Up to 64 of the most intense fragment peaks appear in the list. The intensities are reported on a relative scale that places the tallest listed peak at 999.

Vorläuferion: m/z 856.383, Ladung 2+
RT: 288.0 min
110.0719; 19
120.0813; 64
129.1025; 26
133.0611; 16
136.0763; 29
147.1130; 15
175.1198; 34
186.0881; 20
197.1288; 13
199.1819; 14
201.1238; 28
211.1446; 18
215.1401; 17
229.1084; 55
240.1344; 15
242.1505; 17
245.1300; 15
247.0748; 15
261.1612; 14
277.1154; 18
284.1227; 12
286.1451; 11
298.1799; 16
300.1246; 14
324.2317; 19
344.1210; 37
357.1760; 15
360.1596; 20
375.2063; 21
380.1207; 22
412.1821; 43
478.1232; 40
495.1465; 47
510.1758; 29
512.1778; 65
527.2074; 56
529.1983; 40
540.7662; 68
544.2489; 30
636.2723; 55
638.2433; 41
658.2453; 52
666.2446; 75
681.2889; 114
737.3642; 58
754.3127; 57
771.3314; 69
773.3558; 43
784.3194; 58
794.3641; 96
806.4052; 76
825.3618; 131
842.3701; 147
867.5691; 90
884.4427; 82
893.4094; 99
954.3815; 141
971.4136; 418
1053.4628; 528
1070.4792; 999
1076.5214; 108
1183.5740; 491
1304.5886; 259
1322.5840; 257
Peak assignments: 133.0611 (y1), 277.1154 (y3), 527.2074 (y5), 658.2453 (y6), 771.3314 (y7), 842.3701 (y8), 971.4136 (y9), 1070.4792 (y10), 1183.5740 (y11), 186.0881 (b2), 529.1983 (b5), 1322.5840 (b12), 510.1758 (y5-NH3), 754.3127 (y7-NH3), 954.3815 (y9-NH3), 1053.4628 (y10-NH3), 512.1778 (b5-NH3), 201.1238 (internal-LS), 245.1300 (internal-IM), 344.1210 (internal-NND)
Candidate peptides:
  ANNNDIVEAIMDLSGN with a sodium ion in place of a proton (+21.982 Da) (unlocalised), probable, 90%
Organism: Toxoplasma gondii
Measured neutral mass: 1710.751 Da

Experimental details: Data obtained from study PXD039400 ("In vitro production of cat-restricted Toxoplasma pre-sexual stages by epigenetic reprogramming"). The study covers Homo sapiens and Toxoplasma gondii RH. Proteins were cut into peptides with trypsin. Measured on Q Exactive HF.